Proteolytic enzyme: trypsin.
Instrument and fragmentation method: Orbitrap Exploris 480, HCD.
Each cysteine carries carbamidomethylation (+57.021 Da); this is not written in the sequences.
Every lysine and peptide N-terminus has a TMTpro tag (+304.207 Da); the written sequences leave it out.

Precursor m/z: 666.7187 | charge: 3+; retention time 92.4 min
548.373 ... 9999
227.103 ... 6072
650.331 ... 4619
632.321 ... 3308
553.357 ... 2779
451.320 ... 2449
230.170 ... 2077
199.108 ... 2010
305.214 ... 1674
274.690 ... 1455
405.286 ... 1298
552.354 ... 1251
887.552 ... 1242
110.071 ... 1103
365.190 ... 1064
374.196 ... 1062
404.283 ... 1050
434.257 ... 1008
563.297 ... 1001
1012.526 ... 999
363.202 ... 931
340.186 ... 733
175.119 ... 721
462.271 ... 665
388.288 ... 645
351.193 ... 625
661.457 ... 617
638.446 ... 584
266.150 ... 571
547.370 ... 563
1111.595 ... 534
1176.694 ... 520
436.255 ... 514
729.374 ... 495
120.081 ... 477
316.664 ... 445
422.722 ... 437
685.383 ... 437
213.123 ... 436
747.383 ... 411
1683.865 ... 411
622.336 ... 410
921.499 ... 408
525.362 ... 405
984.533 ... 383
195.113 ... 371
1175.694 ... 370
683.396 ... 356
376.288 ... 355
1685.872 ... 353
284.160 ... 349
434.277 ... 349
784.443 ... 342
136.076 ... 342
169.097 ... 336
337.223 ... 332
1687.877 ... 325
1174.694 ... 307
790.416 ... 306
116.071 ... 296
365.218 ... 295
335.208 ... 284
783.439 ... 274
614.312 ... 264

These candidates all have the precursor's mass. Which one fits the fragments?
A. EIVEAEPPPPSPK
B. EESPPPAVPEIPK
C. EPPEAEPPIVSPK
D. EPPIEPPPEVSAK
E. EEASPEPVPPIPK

B, that is, EESPPPAVPEIPK. Looking at matched b and y ions, we get 4 for A, 11 for B, 4 for C, 2 for D and 6 for E.

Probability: 99%
Peak identities: 169.097 PA internal, 195.113 PP internal, 199.108 PE-CO internal, 227.103 PE internal, 266.150 PPA internal, 274.690 y2^2, 305.214 whole tag, 340.186 PEI internal, 363.202 PPPA internal, 365.218 PPAV internal, 434.257 b1, 451.320 y1, 462.271 PPPAV internal, 548.373 y2, 563.297 b2, 622.336 a3, 632.321 b3-H2O, 650.331 b3, 661.457 y3, 729.374 b4-H2O, 747.383 b4, 887.552 y5, 984.533 a7, 1012.526 b7, 1111.595 b8